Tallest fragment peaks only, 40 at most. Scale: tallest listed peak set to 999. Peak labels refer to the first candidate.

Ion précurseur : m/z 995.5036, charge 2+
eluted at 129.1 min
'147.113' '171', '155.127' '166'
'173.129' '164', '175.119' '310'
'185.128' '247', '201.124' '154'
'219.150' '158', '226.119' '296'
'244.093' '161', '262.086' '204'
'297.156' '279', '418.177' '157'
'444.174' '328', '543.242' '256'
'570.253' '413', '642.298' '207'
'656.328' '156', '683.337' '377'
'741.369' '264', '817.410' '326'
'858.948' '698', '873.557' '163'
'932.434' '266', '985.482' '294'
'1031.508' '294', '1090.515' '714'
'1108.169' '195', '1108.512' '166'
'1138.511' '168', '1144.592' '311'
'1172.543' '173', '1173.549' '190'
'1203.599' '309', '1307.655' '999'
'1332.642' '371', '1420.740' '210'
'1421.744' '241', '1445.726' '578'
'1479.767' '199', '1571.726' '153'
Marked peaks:
175.119: y1
817.410: y6
932.434: y7
1031.508: y8
1144.592: y9
1307.655: y10
1420.740: y11
858.948: y14++
570.253: b6
683.337: b7
297.156: internal PQA
1421.744: y11 isotope
Candidate: ASDPQAIYLVDHAWTFR, very likely
Modifications: none
Elemental formula: C92H132N24O26
Precursor mass error: +9.1 ppm
Backbone bonds with an ion: 8 of 16
Protein's organism: Drosophila melanogaster
Observed mass: 1988.993 Da
Residues the ladder does not order: A1-D3, P4-A6, H12-F16

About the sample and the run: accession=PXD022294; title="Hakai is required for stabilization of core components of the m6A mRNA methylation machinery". In terms of species, the sample is from Drosophila melanogaster. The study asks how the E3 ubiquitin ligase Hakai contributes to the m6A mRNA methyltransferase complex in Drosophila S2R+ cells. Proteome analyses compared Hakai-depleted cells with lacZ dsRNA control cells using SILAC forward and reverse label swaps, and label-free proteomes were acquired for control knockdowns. The sample: strain: S2R+; material: cells; silac mix: Hakai knockdown (heavy) vs lacZ control knockdown (light), forward. The proteins had been digested by trypsin. Which instrument and fragmentation? Q Exactive Plus and HCD.